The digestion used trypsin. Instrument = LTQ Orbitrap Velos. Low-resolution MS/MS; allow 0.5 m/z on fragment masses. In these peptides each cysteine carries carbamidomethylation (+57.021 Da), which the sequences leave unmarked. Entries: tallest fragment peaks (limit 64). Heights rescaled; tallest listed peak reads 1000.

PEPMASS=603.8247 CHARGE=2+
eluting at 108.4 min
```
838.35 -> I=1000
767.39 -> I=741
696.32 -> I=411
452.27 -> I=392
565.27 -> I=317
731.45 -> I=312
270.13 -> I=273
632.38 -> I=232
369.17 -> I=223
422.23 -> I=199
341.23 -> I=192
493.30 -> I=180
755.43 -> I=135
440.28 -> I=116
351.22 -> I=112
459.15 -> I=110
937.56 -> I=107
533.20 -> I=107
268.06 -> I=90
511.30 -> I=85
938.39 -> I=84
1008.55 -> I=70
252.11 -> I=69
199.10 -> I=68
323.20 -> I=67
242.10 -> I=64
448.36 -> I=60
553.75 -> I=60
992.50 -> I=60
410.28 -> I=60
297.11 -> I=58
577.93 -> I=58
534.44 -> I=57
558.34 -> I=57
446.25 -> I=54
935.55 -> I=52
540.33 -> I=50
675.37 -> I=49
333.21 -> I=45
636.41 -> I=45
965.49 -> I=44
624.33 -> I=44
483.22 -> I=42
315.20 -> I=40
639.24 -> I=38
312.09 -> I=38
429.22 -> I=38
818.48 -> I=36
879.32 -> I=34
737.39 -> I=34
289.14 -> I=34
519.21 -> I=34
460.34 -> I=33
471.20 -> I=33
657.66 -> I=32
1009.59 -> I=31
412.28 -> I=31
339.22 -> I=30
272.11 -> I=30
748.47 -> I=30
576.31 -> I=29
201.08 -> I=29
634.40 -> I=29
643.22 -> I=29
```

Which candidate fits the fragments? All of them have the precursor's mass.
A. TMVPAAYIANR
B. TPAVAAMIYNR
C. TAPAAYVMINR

The answer is TPAVAAMIYNR, option B.

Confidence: near certain
Peak labels: 199.10 b2 | 242.10 a3 | 252.11 b3-H2O | 270.13 b3 | 272.11 y2-NH3 | 289.14 y2 | 341.23 a4 | 351.22 b4-H2O | 369.17 b4 | 412.28 a5 | 422.23 b5-H2O | 440.28 b5 | 452.27 y3 | 493.30 b6-H2O | 511.30 b6 | 565.27 y4 | 624.33 b7-H2O | 696.32 y5 | 737.39 b8-H2O | 755.43 b8 | 767.39 y6 | 838.35 y7 | 937.56 y8 | 1008.55 y9 | 1009.59 y9 isotope